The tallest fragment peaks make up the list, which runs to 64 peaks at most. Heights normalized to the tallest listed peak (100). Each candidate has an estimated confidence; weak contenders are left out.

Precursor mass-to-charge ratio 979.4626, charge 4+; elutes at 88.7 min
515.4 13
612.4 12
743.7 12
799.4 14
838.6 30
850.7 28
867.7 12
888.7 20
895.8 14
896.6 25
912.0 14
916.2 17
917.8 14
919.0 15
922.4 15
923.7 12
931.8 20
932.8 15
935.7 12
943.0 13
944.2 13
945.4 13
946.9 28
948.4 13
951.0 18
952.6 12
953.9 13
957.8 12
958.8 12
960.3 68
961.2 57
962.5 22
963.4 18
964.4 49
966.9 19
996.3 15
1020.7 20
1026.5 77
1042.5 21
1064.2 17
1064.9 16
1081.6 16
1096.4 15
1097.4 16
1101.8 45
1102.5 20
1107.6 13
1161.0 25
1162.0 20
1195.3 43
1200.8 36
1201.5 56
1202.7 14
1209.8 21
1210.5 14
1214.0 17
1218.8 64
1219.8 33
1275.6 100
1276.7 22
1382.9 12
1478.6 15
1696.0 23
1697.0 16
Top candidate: GAWPSILLSVQNVIDC[Carbamidomethyl]GNAGSC[Carbamidomethyl]EGGN[Deamidated]DLPVWEYAHK (confidence 70%)
Peak assignments: 515.4 y8(2+), 612.4 b6, 838.6 b8, 888.7 y15(2+), 960.3 y17(2+), 964.4 y26(3+), 996.3 y18(2+), 1026.5 y28(3+), 1081.6 y20(2+), 1101.8 y30(3+), 1218.8 y22(2+), 1275.6 y23(2+)

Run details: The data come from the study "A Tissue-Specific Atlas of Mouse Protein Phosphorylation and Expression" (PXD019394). Sample from Mus musculus. Conditions of this sample: run type: fraction series; material: brain; extract: whole proteome, in-gel tryptic digest; fraction: 10. Digested with trypsin. Mass spectrometer: LTQ Orbitrap. Fragmentation method: CID. Fragments were measured at unit resolution, so match them within 0.5 m/z.